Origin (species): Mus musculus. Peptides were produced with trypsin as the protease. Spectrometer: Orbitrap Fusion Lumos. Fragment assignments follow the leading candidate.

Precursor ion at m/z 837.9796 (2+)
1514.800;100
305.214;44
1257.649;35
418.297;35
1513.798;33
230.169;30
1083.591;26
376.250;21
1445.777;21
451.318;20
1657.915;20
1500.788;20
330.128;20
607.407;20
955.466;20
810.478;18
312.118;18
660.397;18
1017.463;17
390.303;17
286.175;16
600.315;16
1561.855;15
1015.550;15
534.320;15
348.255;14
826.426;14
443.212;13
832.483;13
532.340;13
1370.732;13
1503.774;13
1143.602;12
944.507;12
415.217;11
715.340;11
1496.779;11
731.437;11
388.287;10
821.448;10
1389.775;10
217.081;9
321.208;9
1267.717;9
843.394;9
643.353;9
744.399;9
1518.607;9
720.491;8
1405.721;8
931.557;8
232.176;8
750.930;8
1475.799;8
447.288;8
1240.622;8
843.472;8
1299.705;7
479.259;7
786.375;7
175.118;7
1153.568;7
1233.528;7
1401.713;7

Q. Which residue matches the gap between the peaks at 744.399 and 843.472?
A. Here the gap is 99.073, a match for valine (V) with its residue mass of 99.068.

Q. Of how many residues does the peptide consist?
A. It has 13 residues.

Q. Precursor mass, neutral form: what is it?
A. Mass (neutral) 1673.945 Da, computed as (m/z − 1.00728) × 2.

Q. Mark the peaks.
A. y(3) 286.175, cleaved tag 305.214, a(1) 390.303, b(1) 418.297, b(2) 532.340, y(6) 643.353, b(3) 660.397, b(4) 731.437, y(7) 744.399, b(5) 832.483, y(8) 843.472, b(6) 931.557, y(9) 944.507, y(10) 1015.550, y(11) 1143.602, y(12)-NH3 1240.622, y(12) 1257.649, b(10) 1389.775

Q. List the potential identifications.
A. [+304.2071]-LNQATVTSNRPGL (prob. 0.99)

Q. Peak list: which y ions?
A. y3, y6, y7, y8, y9, y10, y11 and y12.

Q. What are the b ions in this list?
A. b1, b2, b3, b4, b5, b6 and b10.

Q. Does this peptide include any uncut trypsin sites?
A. No, none.